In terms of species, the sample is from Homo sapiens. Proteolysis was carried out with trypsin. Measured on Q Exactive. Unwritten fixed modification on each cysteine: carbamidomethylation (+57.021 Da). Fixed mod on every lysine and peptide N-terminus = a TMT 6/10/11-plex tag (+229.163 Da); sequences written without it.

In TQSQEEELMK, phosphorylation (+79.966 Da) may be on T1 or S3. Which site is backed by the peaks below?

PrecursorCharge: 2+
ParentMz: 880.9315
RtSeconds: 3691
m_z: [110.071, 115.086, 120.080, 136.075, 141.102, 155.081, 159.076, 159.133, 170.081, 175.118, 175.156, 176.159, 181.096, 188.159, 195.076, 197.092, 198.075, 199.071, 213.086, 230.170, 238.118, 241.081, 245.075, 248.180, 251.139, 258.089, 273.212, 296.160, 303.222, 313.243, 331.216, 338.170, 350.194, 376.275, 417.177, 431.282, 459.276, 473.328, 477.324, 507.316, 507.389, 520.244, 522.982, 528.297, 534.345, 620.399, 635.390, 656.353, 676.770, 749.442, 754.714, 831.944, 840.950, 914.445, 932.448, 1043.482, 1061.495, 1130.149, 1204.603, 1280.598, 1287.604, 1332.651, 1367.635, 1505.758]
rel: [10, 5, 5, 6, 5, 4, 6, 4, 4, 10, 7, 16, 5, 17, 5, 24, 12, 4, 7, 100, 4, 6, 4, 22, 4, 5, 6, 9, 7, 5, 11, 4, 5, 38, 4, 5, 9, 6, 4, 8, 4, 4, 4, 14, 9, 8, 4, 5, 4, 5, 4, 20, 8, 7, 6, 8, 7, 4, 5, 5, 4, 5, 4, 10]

The site that agrees with b1 at 331.216 and b2 at 459.276 is S3 and not T1. Modified at S3: TQS[+79.9663]QEEELMK.

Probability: 0.99
Ion assignments: 376.28: y1; 507.32: y2; 620.40: y3; 749.44: y4; 331.22: b1; 459.28: b2; 1204.60: y8-H3PO4; 528.30: b3-H3PO4; 656.35: b4-H3PO4; 914.45: b6-H3PO4; 1043.48: b7-H3PO4; 1287.60: b9-H3PO4; 303.22: a1; 431.28: a2; 831.94: parent-H3PO4^2; 230.17: whole tag